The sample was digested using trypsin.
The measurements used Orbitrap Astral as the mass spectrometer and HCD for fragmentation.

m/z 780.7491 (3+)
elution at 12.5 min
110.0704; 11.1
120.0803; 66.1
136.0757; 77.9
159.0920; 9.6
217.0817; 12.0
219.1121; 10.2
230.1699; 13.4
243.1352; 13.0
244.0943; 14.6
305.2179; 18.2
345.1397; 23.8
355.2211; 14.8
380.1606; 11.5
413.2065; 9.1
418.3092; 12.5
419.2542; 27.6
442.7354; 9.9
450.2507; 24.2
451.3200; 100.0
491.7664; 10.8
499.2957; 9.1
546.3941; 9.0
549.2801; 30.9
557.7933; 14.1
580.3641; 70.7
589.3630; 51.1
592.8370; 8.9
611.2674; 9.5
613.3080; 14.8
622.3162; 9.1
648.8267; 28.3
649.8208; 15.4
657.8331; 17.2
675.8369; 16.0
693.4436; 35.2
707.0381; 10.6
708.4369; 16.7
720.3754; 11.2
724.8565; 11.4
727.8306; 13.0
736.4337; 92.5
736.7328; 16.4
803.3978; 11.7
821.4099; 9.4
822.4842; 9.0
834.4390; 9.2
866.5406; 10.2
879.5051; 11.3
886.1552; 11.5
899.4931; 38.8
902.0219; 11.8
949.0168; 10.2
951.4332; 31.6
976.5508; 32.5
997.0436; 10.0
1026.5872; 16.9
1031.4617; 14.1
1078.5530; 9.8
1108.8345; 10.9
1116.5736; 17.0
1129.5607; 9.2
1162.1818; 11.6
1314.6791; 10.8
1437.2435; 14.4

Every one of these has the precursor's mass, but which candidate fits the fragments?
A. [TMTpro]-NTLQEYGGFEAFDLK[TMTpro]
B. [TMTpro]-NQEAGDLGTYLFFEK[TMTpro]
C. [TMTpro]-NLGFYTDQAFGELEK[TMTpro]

Option C: [TMTpro]-NLGFYTDQAFGELEK[TMTpro].

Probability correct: 99%
Fragment annotation: y1 451.32 | y2 580.36 | y3 693.44 | y4 822.48 | y5 879.51 | y6 1026.59 | b1 419.25 | b3 589.36 | b4 736.43 | b5 899.49 | b9 1314.68 | a4 708.44 | int(TD) 217.08 | int(AF) 219.11 | int(EL) 243.14 | int(DQ) 244.09 | int(TDQ) 345.14 | immonium F 120.08 | immonium Y 136.08